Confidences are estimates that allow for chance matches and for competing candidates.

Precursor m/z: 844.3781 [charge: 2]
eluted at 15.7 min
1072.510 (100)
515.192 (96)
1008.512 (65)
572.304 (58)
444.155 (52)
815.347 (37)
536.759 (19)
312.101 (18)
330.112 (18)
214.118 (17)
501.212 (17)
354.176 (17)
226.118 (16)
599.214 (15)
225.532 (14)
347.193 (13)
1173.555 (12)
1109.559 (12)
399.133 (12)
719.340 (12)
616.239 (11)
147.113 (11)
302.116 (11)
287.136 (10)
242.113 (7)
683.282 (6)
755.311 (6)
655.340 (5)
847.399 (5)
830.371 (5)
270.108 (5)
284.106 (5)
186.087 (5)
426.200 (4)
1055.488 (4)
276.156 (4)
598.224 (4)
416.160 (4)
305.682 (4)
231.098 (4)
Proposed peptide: C(pyrocam)SVNATPQQM(ox)PQAEK
Match probability: 70%
Observed mass: 1686.742 Da
What each peak is:
147.113: y1
186.087: internal NA
214.118: internal VN
226.118: internal PQ
276.156: y2
287.136: internal NAT
302.116: a3
312.101: b3-H2O
330.112: b3
347.193: y3
354.176: internal PQQ
416.160: a4
426.200: internal PQAE
444.155: b4
501.212: internal PQQM(ox)
515.192: b5
536.759: y9++
572.304: y5
598.224: b6-H2O
599.214: b6-NH3
616.239: b6
655.340: y6-CH4SO
719.340: y6
830.371: y7-NH3
847.399: y7
1008.512: y9-CH4SO
1055.488: y9-NH3
1072.510: y9
1109.559: y10-CH4SO
1173.555: y10

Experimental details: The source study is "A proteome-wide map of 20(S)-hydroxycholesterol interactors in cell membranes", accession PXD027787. Organism(s): Mus musculus. The proteins were cleaved with trypsin. The method of fragmentation was HCD.